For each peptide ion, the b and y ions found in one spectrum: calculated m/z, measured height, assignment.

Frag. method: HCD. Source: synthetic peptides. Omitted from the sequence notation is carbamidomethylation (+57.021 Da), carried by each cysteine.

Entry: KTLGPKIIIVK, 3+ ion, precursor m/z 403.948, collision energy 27
[
147.1128[47] [y1]
230.1499[2] [b2]
236.6783[1] [y4++]
246.1812[26] [y2]
293.2203[6] [y5++]
313.2052[2] [b6++]
343.2340[4] [b3]
359.2653[20] [y3]
369.7473[6] [b7++]
400.2554[7] [b4]
405.7942[9] [y7++]
426.2893[13] [b8++]
434.3049[23] [y8++]
472.3493[42] [y4]
482.8313[14] [b9++]
490.8470[26] [y9++]
497.3082[5] [b5]
532.3655[11] [b10++]
541.3708[100] [y10++]
585.4334[29] [y5]
625.4032[15] [b6]
713.5284[6] [y6]
738.4872[6] [b7]
810.5811[3] [y7]
851.5713[9] [b8]
867.6026[9] [y8]
964.6553[8] [b9]
]

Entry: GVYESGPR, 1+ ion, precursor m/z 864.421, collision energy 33
[
175.1190[7] [y1]
272.1717[12] [y2]
320.1605[22] [b3]
329.1932[12] [y3]
416.2252[100] [y4]
449.2031[8] [b4]
]

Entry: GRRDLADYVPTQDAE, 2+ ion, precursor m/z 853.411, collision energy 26
[
370.2310[1] [b3]
392.7067[2] [b7++]
462.1831[3] [y4]
485.2579[6] [b4]
523.7725[3] [b9++]
572.2989[1] [b10++]
622.8228[2] [b11++]
660.2835[49] [y6]
669.3791[2] [b6]
686.8521[6] [b12++]
744.3655[100] [b13++]
759.3519[4] [y7]
779.8840[9] [b14++]
784.4060[36] [b7]
922.4153[13] [y8]
947.4694[2] [b8]
1046.5377[10] [b9]
1221.5634[1] [y11]
]

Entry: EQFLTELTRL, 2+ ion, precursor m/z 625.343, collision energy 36
[
132.1019[4] [y1]
258.1085[32] [b2]
288.2030[4] [y2]
389.2507[14] [y3]
405.1768[9] [b3]
502.3347[25] [y4]
631.3774[28] [y5]
732.4250[100] [y6]
845.5091[48] [y7]
992.5775[62] [y8]
]

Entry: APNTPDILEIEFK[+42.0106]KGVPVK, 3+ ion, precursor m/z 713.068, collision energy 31
[
147.1128[23] [y1]
169.0972[14] [b2]
246.1812[2] [y2]
283.1401[7] [b3]
343.2340[63] [y3]
384.1878[17] [b4]
442.3024[3] [y4]
472.8000[3] [y8++]
499.3239[20] [y5]
537.3213[3] [y9++]
593.8633[9] [y10++]
596.2675[3] [b6]
627.4188[16] [y6]
658.3846[7] [y11++]
709.3515[6] [b7]
714.9267[13] [y12++]
755.8930[3] [b13++]
771.4687[10] [y13++]
797.5244[12] [y7]
822.4356[3] [b8]
828.9822[6] [y14++]
877.5085[100] [y15++]
897.9855[3] [b16++]
928.0324[22] [y16++]
944.5928[22] [y8]
951.4782[6] [b9]
985.0539[20] [y17++]
1073.6354[31] [y9]
1186.7195[19] [y10]
1315.7620[19] [y11]
1428.8461[13] [y12]
]

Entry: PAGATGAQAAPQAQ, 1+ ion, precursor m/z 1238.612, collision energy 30
[
226.1186[34] [b3]
297.1557[42] [b4]
398.2034[25] [b5]
443.2249[99] [y4]
455.2249[18] [b6]
514.2620[24] [y5]
526.2620[34] [b7]
654.3206[47] [b8]
725.3577[73] [b9]
796.3948[100] [b10]
1021.5061[9] [b12]
1092.5432[14] [b13]
]

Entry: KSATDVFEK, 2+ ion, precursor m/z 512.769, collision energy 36
[
147.1128[45] [y1]
216.1343[7] [b2]
276.1554[33] [y2]
287.1714[3] [b3]
405.2056[3] [y7++]
423.2238[70] [y3]
503.2460[15] [b5]
522.2922[31] [y4]
602.3144[24] [b6]
637.3192[13] [y5]
738.3668[21] [y6]
749.3828[10] [b7]
809.4039[39] [y7]
878.4254[18] [b8]
896.4360[100] [y8]
]